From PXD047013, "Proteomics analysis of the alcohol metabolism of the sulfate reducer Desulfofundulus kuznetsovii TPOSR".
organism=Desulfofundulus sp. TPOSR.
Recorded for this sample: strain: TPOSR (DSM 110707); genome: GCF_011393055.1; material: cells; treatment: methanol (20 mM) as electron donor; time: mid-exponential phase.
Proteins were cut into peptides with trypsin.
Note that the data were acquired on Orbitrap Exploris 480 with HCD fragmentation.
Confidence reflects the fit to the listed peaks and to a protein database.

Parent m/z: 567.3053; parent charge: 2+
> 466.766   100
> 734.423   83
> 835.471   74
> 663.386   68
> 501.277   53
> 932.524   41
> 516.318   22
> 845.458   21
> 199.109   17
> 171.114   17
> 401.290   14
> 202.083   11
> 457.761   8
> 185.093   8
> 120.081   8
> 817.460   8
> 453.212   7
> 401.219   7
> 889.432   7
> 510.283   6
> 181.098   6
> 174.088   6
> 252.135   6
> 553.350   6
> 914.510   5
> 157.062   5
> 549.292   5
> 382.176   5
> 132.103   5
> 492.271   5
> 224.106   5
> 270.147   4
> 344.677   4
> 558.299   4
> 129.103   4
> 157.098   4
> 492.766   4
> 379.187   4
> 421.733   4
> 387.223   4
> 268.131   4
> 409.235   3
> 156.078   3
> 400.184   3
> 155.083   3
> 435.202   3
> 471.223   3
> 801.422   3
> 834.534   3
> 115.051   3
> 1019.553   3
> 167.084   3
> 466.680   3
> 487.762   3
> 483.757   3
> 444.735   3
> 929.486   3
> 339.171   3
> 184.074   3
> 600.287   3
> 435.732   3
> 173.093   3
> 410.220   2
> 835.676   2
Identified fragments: y1 +L 132.103; y3 +RI 401.290; y4 +D 516.318; y5 +F 663.386; y6 +A 734.423; y7 +T 835.471; y8 +P 932.524; y8++ 466.766; y9 +S 1019.553; y9++ 510.283; b2 +GG 115.051; b3 +S 202.083; b5 +PT 400.184; b6 +A 471.223; y7-H2O 817.460; y7-H2O++ 409.235; y8-H2O 914.510; y8-H2O++ 457.761; y9-H2O++ 501.277; b3-H2O 184.074; b5-H2O 382.176; b6-H2O 453.212; b7-H2O 600.287; a3 174.088; p-H2O++ 558.299; int(TA-H2O) 155.083; int(SP-CO) 157.098; int(SP-H2O) 167.084; int(PT-CO) 171.114; int(TA) 173.093; int(PT-H2O) 181.098; int(SP) 185.093; int(PT) 199.109; int(PTA-H2O) 252.135; int(PTA) 270.147; imm(F) 120.081
Rank 1: GGSPTAFDRIL [very high, 99%]
Error: +7.4 ppm | Intensity explained: 83% | Backbone bonds with an ion: 8 of 10 | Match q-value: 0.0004 | From protein: ATP-dependent 6-phosphofructokinase (pfkA, A0A1M6DFJ2) | Measured neutral mass: 1132.596 Da | Cleavage: one end was not made by the enzyme | Order taken from the database: R9-I10